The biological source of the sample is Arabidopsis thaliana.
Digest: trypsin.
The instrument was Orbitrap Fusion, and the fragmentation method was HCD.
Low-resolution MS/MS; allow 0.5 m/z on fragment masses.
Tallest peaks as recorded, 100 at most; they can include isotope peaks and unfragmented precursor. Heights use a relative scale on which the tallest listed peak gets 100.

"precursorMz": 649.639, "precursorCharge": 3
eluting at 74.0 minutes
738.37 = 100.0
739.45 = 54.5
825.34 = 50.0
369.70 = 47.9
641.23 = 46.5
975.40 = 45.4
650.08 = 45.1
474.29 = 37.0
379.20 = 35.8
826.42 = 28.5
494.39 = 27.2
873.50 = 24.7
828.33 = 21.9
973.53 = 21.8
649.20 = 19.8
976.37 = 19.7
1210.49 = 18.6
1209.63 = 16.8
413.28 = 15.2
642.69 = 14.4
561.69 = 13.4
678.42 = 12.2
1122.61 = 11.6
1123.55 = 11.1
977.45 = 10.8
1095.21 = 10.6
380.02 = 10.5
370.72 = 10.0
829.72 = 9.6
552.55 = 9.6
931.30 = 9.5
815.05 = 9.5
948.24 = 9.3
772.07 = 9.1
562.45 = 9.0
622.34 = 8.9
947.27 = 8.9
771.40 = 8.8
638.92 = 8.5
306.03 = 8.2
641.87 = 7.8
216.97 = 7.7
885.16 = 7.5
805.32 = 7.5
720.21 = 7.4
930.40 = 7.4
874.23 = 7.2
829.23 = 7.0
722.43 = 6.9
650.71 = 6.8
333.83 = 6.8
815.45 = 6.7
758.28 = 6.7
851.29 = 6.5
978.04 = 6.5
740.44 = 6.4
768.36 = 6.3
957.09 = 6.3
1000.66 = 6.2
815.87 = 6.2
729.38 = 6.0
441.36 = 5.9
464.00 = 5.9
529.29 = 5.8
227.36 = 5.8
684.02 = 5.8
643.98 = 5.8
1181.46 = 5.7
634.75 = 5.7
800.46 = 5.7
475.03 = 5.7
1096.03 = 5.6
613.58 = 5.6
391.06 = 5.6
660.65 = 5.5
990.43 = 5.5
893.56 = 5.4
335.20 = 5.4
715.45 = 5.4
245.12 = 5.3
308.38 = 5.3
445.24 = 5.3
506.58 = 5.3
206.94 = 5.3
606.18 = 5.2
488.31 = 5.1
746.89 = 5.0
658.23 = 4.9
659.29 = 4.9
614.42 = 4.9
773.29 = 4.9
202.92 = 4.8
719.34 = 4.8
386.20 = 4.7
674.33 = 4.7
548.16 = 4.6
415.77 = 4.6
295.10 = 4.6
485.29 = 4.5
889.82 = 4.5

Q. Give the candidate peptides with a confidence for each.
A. SDDSRPLGFFSPFDGFR
Probability: 99%

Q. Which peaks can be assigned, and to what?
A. 369.70 [y6++]; 379.20 [y3+]; 380.02 [y3+ M+1]; 413.28 [y7++]; 488.31 [b9++]; 494.39 [y4+]; 561.69 [b10++]; 641.23 [y5+]; 658.23 [b6+]; 738.37 [y6+]; 739.45 [y6+ M+1]; 771.40 [b7+]; 772.07 [y13++]; 815.45 [y14++]; 825.34 [y7+]; 826.42 [y7+ M+1]; 828.33 [b8+]; 829.23 [b8+ M+1]; 930.40 [y16++]; 975.40 [b9+]; 976.37 [b9+ M+1]; 1122.61 [b10+]; 1209.63 [b11+]

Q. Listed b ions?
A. b6, b7, b8, b9, b10 and b11.

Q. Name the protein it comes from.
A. Tubulin-folding cofactor B (TFCB, Q67Z52), residues 72 to 88.